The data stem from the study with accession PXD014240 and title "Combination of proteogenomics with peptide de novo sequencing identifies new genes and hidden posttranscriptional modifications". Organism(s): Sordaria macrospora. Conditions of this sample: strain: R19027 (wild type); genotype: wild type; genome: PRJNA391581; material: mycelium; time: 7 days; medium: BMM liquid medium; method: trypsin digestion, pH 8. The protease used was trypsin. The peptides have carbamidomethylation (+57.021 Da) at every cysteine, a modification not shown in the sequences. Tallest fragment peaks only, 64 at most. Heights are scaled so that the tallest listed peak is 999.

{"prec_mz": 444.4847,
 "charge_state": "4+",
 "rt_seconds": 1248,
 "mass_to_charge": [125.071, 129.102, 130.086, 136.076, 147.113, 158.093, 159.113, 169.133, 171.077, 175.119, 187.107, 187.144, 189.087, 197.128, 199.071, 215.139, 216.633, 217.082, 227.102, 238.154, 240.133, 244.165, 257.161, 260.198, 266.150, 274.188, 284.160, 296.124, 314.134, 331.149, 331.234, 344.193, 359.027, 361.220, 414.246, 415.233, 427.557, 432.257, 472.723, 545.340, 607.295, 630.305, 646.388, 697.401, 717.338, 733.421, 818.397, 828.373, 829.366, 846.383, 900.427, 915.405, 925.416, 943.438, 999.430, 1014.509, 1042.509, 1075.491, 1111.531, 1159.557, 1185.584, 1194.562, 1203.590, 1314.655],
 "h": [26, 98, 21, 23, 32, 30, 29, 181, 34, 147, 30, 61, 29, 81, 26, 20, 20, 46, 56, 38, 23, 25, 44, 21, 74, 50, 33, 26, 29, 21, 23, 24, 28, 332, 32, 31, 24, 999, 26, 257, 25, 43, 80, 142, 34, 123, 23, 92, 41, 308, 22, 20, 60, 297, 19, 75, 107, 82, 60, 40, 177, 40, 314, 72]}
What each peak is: [(175.119, "y1"), (274.188, "y2"), (361.220, "y3"), (432.257, "y4"), (216.633, "y4++"), (545.340, "y5"), (646.388, "y6"), (733.421, "y7"), (129.102, "b2++"), (630.305, "b5"), (717.338, "b6"), (846.383, "b7"), (943.438, "b8"), (1042.509, "b9"), (158.093, "y1-NH3"), (257.161, "y2-NH3"), (344.193, "y3-NH3"), (414.246, "y4-H2O"), (415.233, "y4-NH3"), (828.373, "b7-H2O"), (1111.531, "b10-H2O"), (1014.509, "a9"), (159.113, "internal VS-CO"), (169.133, "internal PV-CO"), (171.077, "internal ST-H2O"), (187.107, "internal VS"), (187.144, "internal TI-CO"), (189.087, "internal ST"), (197.128, "internal PV"), (199.071, "internal ES-H2O"), (215.139, "internal TI"), (217.082, "internal ES"), (227.102, "internal EP"), (266.150, "internal PVS-H2O"), (284.160, "internal PVS"), (296.124, "internal SEP-H2O"), (314.134, "internal SEP")]
Match: KKDEESEPVSTIASVR
Confidence: very high, 99%
Modifications: none
Elemental formula: C74H127N21O29
Precursor error: -0.7 ppm
Share of listed intensity explained: 74%
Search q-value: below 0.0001
Species: Sordaria macrospora
Observed mass: 1773.910 Da